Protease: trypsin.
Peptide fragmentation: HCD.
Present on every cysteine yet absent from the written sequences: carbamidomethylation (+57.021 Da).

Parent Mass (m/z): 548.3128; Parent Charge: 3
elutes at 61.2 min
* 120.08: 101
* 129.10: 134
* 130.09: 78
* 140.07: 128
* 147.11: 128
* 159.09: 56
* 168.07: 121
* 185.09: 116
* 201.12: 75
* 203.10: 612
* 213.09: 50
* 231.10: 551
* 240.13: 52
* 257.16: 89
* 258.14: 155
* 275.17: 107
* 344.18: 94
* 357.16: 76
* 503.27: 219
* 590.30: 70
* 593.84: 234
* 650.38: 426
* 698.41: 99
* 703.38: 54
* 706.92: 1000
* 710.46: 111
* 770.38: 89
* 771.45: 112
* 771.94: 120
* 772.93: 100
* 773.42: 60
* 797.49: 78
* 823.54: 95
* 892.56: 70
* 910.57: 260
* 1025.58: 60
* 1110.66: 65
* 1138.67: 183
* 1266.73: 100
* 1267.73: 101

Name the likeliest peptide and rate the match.
TELIVRVELSPMQK
Match confidence: 0.99

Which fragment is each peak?
y(1)-H2O+ (129.10) | y(1)-NH3+ (130.09) | y(1)+ (147.11) | internal-SP (185.09) | internal-LS (201.12) | a(2)+ (203.10) | b(2)-H2O+ (213.09) | b(2)+ (231.10) | y(2)-H2O+ (257.16) | y(2)-NH3+ (258.14) | y(2)+ (275.17) | b(3)+ (344.18) | internal-PMQ (357.16) | y(4)+ (503.27) | y(5)+ (590.30) | y(10)++ (593.84) | y(11)++ (650.38) | y(12)-NH3++ (698.41) | y(6)+ (703.38) | y(12)++ (706.92) | y(13)++ (771.45)

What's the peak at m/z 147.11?
m/z: 147.11 | Ion: y(1)+ | Description: the last residue (K), charge 1+

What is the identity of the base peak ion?
Peak at m/z 706.92, assigned y(12)++: the last 12 residues (LIVRVELSPMQK), charge 2+.

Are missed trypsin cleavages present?
The number of missed sites is 1: after R6.